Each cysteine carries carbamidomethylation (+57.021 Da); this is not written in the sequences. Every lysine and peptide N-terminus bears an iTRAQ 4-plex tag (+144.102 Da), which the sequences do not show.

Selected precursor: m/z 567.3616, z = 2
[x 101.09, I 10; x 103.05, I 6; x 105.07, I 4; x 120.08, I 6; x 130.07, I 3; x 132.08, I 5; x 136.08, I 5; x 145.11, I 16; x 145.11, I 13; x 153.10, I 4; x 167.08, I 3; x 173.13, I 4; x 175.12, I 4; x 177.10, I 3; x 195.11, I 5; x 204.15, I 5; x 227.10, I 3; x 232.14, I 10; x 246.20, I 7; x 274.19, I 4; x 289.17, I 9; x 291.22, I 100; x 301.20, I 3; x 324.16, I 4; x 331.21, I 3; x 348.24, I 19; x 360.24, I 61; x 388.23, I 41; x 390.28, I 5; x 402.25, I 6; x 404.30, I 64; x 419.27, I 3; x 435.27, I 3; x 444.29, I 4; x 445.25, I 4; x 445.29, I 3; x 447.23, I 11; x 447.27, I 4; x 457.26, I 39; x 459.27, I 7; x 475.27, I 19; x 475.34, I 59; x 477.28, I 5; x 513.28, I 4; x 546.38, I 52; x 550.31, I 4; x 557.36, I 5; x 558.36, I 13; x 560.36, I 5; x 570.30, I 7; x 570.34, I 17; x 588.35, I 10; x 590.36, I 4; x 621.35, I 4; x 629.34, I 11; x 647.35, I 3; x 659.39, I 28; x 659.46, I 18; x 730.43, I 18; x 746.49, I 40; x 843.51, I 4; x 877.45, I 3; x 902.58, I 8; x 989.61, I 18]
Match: SGVSLAALK
P(correct): 0.99
Mods: only the fixed ones; Formula: C45[13C]6H92N12[15N]2O14; Explained intensity: 72%; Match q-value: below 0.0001; Neutral mass: 1132.709 Da; Residues the ladder does not order: none
Labelled peaks:
a1+	204.15
b1+	232.14
y1-NH3+	274.19
b2+	289.17
y1+	291.22
a3+	360.24
b3+	388.23
y2+	404.30
a4+	447.27
b4-H2O+	457.26
b4+	475.27
y3+	475.34
y4+	546.38
precursor-H2O++	558.36
a5+	560.36
b5-H2O+	570.34
b5+	588.35
b6+	659.39
y5+	659.46
b7+	730.43
y6+	746.49
b8+	843.51
y8+	902.58

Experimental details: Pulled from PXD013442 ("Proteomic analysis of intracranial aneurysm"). The sample originates from Homo sapiens. Sample details: material: brain vessel tissue; groups in itraq mix: control and three intracranial aneurysm subgroups (pooled). The peptides come from proteins digested with trypsin. Setup: LTQ Orbitrap, HCD.